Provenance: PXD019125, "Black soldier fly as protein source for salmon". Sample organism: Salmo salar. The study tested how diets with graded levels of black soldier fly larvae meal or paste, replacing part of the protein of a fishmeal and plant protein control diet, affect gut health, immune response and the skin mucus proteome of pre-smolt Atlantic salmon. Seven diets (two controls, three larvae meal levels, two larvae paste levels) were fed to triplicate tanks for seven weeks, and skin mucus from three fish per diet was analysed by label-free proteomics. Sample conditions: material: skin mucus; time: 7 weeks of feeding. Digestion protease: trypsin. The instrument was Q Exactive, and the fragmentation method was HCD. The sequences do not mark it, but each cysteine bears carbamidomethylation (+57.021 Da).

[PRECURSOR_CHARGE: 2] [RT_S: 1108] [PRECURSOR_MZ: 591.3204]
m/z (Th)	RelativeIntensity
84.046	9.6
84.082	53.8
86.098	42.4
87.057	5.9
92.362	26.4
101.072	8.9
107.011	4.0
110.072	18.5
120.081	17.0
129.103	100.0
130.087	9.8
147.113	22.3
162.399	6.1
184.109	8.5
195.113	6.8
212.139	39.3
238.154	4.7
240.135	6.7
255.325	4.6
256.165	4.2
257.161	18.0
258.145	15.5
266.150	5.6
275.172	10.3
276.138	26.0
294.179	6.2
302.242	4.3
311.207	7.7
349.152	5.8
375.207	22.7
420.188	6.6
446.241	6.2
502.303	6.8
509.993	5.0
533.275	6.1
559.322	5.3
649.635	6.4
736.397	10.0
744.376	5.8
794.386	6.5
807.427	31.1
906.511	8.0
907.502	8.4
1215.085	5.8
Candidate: M[Oxidation]KVASFNIQK (firm, 99%)
Mods: oxidation on M1
Calculated monoisotopic mass: 1180.6274 Da
Mass error: -1.0 ppm
Explained intensity: 78%
Bond coverage: 8 of 9
Measured neutral mass: 1180.626 Da
Order not shown by the fragments: M1-K2
Annotation: 84.046 is imm Q-NH3, 84.082 is imm K-NH3, 86.098 is imm L/I, 87.057 is imm N, 101.072 is imm Q, 120.081 is imm F, 129.103 is y(1)-H2O, 130.087 is y(1)-NH3, 147.113 is y(1), 212.139 is b(2)-CH4SO, 257.161 is y(2)-H2O, 258.145 is y(2)-NH3, 275.172 is y(2), 276.138 is b(2), 311.207 is b(3)-CH4SO, 349.152 is internal SFN, 375.207 is b(3), 420.188 is internal ASFN, 446.241 is b(4), 502.303 is y(4), 533.275 is b(5), 559.322 is precursor-CH4SO 2+, 736.397 is y(6), 794.386 is b(7), 807.427 is y(7), 906.511 is y(8)